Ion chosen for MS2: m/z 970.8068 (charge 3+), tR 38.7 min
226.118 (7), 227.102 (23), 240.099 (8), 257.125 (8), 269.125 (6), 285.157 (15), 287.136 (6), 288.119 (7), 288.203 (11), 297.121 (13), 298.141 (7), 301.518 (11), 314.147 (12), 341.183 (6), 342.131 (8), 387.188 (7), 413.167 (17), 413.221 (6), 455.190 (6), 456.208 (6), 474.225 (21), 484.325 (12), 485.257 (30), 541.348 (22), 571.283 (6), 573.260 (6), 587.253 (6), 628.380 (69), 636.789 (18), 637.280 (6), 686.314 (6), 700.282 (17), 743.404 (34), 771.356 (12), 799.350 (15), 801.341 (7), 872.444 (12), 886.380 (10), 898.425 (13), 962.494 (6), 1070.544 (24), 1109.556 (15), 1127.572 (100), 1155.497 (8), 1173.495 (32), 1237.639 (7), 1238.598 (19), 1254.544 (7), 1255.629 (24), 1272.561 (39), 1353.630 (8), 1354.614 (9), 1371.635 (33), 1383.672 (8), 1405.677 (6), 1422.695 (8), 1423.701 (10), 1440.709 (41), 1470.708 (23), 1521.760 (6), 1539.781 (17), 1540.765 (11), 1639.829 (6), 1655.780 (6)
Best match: DKETPEADTGEVVVGQQGTPEDSGPVLR
Confidence: almost certain
Modified residues: none
Elemental formula: C121H196N34O49
Theoretical neutral mass: 2909.3890 Da
Mass error: +3.3 ppm
Backbone bonds with an ion: 20 of 27
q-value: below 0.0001
Measured neutral mass: 2909.399 Da
Matched peaks:
b_2-H2O	226.118
b_2-NH3	227.102
internal QQ	257.125
internal QGT-H2O	269.125
internal VGQ	285.157
internal QGT	287.136
internal ADT	288.119
y_2	288.203
internal PEA	298.141
internal GQQ	314.147
internal SGPV	341.183
internal PED	342.131
internal TGEV	387.188
internal PEAD	413.167
b_4-H2O	456.208
b_4	474.225
y_4	484.325
y_9^2	485.257
y_5	541.348
b_5	571.283
b_11^2	587.253
y_6	628.380
b_12^2	636.789
b_13^2	686.314
y_7	743.404
b_7	771.356
y_8	872.444
b_8	886.380
y_19^2	962.494
y_10	1070.544
y_11-H2O	1109.556
y_11	1127.572
b_11-H2O	1155.497
b_11	1173.495
y_12-H2O	1237.639
y_12-NH3	1238.598
b_12-H2O	1254.544
y_12	1255.629
b_12	1272.561
b_13-H2O	1353.630
b_13-NH3	1354.614
b_13	1371.635
y_13	1383.672
y_14-H2O	1422.695
y_14-NH3	1423.701
y_14	1440.709
b_14	1470.708
y_15-H2O	1521.760
y_15	1539.781
b_16	1655.780

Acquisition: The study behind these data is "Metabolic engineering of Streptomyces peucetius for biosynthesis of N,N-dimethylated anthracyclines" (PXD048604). The sample comes from Streptomyces peucetius subsp. caesius. Enzyme: trypsin. Measured on Q Exactive HF (HCD).